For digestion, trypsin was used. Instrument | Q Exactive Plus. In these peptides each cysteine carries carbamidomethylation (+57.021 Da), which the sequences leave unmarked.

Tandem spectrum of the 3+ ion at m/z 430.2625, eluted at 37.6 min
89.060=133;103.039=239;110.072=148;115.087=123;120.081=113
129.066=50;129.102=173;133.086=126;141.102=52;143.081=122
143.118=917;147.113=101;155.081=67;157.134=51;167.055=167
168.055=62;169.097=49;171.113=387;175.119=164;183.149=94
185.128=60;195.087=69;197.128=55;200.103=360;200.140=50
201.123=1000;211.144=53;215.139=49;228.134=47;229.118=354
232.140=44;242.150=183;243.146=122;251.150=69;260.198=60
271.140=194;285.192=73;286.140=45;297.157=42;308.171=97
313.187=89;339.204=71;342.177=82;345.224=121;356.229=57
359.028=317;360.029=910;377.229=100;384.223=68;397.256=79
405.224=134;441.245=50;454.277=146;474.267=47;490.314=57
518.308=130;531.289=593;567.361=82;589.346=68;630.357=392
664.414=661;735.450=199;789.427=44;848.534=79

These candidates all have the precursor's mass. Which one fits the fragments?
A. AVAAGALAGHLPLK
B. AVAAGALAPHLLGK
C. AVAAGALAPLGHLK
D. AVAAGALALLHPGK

C.

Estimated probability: 0.99
What each peak is:
a2	143.118
y6	664.414
b2	171.113
internal AAG	200.103
y7	735.450
internal AAGA	271.140
b3	242.150
y1-H2O	129.102
immonium H	110.072
y4	454.277
internal PLGH	405.224
internal PLGHL	518.308
y1	147.113
internal LGH	308.171
b4	313.187
y5	567.361
y8	848.534
y3	397.256
a4	285.192
internal APLG	339.204
y2	260.198
b6	441.245